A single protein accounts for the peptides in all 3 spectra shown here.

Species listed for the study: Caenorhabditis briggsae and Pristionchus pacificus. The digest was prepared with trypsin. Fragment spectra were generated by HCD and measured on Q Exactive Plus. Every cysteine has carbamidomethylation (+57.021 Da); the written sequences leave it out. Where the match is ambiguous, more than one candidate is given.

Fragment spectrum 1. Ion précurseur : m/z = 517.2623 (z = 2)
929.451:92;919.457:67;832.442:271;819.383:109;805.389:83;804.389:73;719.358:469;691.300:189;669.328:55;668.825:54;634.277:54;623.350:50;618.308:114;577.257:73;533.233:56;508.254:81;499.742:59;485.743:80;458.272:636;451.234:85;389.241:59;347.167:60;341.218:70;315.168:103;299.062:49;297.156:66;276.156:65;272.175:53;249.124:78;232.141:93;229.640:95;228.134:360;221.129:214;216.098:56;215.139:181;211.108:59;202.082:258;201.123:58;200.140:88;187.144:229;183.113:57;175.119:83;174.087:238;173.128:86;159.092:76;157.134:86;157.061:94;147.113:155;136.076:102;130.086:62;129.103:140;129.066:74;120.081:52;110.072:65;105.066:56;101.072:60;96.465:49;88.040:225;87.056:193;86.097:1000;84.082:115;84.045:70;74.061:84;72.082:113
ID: NSLTNDIEK [very strong]
Annotation: {"74.06": "immonium T", "84.05": "immonium E-H2O", "84.08": "immonium K-NH3", "86.10": "immonium L/I", "87.06": "a1", "88.04": "immonium D", "129.10": "y1-H2O", "130.09": "y1-NH3", "147.11": "y1", "174.09": "a2", "202.08": "b2", "276.16": "y2", "297.16": "b3-H2O", "315.17": "b3", "389.24": "y3", "451.23": "y8-H2O(2+)", "508.25": "prec-H2O(2+)", "618.31": "y5", "719.36": "y6", "832.44": "y7"}

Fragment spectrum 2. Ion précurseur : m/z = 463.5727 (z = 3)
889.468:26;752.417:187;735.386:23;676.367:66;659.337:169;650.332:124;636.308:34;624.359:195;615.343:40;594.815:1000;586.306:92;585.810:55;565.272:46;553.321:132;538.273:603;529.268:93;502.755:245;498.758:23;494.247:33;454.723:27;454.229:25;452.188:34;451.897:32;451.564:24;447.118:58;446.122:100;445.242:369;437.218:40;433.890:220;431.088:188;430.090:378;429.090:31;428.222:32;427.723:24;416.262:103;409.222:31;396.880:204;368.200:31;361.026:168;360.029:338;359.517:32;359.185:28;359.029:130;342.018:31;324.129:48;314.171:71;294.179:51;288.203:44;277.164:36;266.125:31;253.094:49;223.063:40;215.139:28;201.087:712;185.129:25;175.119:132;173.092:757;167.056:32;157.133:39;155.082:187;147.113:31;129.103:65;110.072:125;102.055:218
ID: AELADHQAHQIR [very strong]
Annotation: {"102.06": "immonium E", "110.07": "immonium H", "157.13": "internal-LA-CO", "173.09": "a2", "175.12": "y1", "185.13": "internal-LA", "201.09": "b2", "253.09": "internal-DH", "266.13": "internal-HQ", "277.16": "y4(2+)", "288.20": "y2", "314.17": "b3", "324.13": "internal-ADH", "359.19": "y9(3+)", "359.52": "y9(3+) M+1", "368.20": "y6-NH3(2+)", "396.88": "y10(3+)", "416.26": "y3", "437.22": "internal-LADH", "445.24": "y7(2+)", "452.19": "internal-ADHQ", "494.25": "y8-NH3(2+)", "502.76": "y8(2+)", "529.27": "y9-H2O(2+)", "538.27": "y9(2+)", "553.32": "y4", "585.81": "y10-H2O(2+)", "586.31": "y10-NH3(2+)", "594.82": "y10(2+)", "624.36": "y5", "650.33": "y11-H2O(2+)", "659.34": "y11(2+)", "735.39": "y6-NH3", "752.42": "y6", "889.47": "y7"}

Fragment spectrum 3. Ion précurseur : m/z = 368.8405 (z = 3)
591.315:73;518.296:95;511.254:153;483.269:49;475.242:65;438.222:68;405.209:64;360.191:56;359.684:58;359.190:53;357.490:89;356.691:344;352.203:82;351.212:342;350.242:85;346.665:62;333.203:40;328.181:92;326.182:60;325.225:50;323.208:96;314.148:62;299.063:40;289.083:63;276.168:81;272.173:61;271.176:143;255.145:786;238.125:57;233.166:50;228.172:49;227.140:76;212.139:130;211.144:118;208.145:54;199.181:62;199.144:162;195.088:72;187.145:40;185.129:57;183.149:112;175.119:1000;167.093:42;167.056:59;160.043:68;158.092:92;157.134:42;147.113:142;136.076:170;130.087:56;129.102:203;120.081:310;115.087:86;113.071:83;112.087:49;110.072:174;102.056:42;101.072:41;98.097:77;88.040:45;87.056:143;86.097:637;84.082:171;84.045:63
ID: NDYGHLETR [very strong]
Annotation: {"84.05": "immonium E-H2O", "86.10": "immonium L/I", "87.06": "a1", "88.04": "immonium D", "102.06": "immonium E", "110.07": "immonium H", "112.09": "immonium R-NH3", "136.08": "immonium Y", "158.09": "y1-NH3", "175.12": "y1", "276.17": "y2", "328.18": "y5(2+)", "356.69": "y6(2+)", "405.21": "y3", "438.22": "y7(2+)", "518.30": "y4"}

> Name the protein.
Uncharacterized protein (WBGene00118203, A0A2A6D0L3, Pristionchus pacificus).